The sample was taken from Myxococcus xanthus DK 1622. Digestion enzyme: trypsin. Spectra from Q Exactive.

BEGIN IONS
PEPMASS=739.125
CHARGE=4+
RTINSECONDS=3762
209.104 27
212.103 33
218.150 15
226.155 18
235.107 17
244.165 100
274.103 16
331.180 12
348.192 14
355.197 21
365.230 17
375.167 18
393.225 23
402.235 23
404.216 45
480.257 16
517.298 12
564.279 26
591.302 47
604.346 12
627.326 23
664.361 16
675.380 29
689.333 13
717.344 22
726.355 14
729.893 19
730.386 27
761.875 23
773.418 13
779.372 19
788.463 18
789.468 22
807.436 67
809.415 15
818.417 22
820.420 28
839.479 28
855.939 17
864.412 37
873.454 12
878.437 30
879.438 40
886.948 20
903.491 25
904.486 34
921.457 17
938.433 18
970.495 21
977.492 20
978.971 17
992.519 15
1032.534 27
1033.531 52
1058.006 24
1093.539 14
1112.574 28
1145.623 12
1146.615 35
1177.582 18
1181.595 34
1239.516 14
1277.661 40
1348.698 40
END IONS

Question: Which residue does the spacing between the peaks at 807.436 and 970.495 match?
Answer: Taking the difference yields 163.059, in agreement with tyrosine (Y), residue mass 163.063.

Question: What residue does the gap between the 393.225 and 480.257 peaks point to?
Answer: Gap: 87.032 | Match: serine (S) | Residue mass: 87.032

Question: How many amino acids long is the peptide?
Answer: Length: 27 residues.

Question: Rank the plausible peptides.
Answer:
- AIAHSFLVSADMAHAIHPNYPSLHEPK | 99%

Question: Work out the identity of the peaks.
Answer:
| m/z | ion |
|---|---|
| 244.165 | y2 |
| 807.436 | y7 |
| 970.495 | y8 |
| 1181.595 | y10 |
| 591.302 | y10^2 |
| 820.420 | y14^2 |
| 855.939 | y15^2 |
| 921.457 | y16^2 |
| 978.971 | y17^2 |
| 1058.006 | y19^2 |
| 393.225 | b4 |
| 480.257 | b5 |
| 627.326 | b6 |
| 839.479 | b8 |
| 1112.574 | b11 |
| 726.355 | b14^2 |
| 761.875 | b15^2 |
| 818.417 | b16^2 |
| 886.948 | b17^2 |
| 226.155 | y2-18 |
| 355.197 | y3-18 |
| 809.415 | b16-18^2 |
| 365.230 | a4 |
| 209.104 | AH internal |
| 212.103 | PN internal |
| 235.107 | SF internal |
| 274.103 | SAD internal |
| 348.192 | SFL internal |
| 375.167 | PNY internal |
| 564.279 | PSLHE internal |
Likely interfering peptide: KAMLEDIATLTGGR, 2+, precursor 738.40. Ions: b3 331.180, y7 675.380, y8 788.463, y9 903.491, y10 1032.534, y11 1145.623